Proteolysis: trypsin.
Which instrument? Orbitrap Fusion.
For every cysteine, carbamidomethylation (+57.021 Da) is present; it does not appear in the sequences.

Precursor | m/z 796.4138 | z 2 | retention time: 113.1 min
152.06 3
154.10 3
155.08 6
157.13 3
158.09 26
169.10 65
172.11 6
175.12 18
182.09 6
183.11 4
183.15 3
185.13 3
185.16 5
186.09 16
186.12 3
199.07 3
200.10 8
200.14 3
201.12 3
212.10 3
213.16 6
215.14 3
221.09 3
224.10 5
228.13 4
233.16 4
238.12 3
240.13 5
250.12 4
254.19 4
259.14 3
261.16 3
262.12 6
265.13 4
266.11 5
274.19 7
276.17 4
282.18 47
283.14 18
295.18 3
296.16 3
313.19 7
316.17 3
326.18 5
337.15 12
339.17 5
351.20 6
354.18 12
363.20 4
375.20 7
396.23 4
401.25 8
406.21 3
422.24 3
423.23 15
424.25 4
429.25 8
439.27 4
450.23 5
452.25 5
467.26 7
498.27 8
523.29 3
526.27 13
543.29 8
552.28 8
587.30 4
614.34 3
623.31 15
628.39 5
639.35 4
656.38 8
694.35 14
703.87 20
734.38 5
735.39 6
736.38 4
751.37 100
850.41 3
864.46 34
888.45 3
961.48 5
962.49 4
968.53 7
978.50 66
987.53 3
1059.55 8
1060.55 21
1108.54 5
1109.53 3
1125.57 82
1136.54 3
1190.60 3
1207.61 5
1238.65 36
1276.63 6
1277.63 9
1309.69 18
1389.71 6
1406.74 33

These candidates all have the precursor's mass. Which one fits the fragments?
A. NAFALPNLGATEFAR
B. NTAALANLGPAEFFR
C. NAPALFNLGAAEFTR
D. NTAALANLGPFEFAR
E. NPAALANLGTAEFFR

Choice C, NAPALFNLGAAEFTR.

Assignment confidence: 0.99
Matched peaks:
175.12  y1 +R
276.17  y2 +T
423.23  y3 +F
552.28  y4 +E
623.31  y5 +A
694.35  y6 +A
751.37  y7 +G
864.46  y8 +L
978.50  y9 +N
1125.57  y10 +F
1238.65  y11 +L
1309.69  y12 +A
1406.74  y13 +P
703.87  y13++
186.09  b2 +NA
283.14  b3 +P
354.18  b4 +A
467.26  b5 +L
259.14  y2-NH3
406.21  y3-NH3
961.48  y9-NH3
1108.54  y10-NH3
1389.71  y13-NH3
265.13  b3-H2O
266.11  b3-NH3
337.15  b4-NH3
450.23  b5-NH3
158.09  a2
439.27  a5
157.13  internal-AL-CO
169.10  internal-AP
185.13  internal-AL
200.10  internal-GAA
200.14  internal-NL-CO
228.13  internal-NL
233.16  internal-LF-CO
240.13  internal-APA
261.16  internal-LF
262.12  internal-FN
282.18  internal-PAL
313.19  internal-LGAA
375.20  internal-LFN
429.25  internal-PALF
543.29  internal-PALFN
656.38  internal-PALFNL